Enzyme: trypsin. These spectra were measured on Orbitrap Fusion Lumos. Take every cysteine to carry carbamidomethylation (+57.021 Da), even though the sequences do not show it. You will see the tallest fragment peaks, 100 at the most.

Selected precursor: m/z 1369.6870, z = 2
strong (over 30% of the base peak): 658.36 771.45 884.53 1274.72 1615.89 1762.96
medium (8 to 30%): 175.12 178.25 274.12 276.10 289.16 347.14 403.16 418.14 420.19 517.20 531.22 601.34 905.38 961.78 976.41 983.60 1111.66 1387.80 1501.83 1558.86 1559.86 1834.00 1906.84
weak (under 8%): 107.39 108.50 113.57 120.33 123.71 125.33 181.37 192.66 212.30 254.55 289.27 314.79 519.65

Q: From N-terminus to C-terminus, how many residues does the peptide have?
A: It contains 25 residues.

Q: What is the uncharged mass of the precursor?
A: It is 2737.359 Da, since (m/z − 1.00728) × 2 gives that value.

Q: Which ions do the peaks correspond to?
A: y1 +R 175.12 | y2 +N 289.16 | y6 601.34 | y7 +G 658.36 | y8 +I 771.45 | y9 +I 884.53 | y10 +V 983.60 | y11 +Q 1111.66 | y12 +Y 1274.72 | y13 +I 1387.80 | y14 +N 1501.83 | y15 +G 1558.86 | y16 +G 1615.89 | y17 +F 1762.96 | y18 +A 1834.00 | b2 +IC 274.12 | b3 +E 403.16 | b4 +Q 531.22 | b7 +VM[+15.9949]Q 905.38 | b8 +A 976.41 | int M[+15.9949]Q 276.10 | int M[+15.9949]QA 347.14 | int CEQ 418.14 | int CEQV 517.20 | y15 M+1 1559.86

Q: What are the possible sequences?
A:
#1 ICEQVM[+15.9949]QAFGGNIYQVIIGGAALNR | 99%

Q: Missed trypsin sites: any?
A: Count: 0.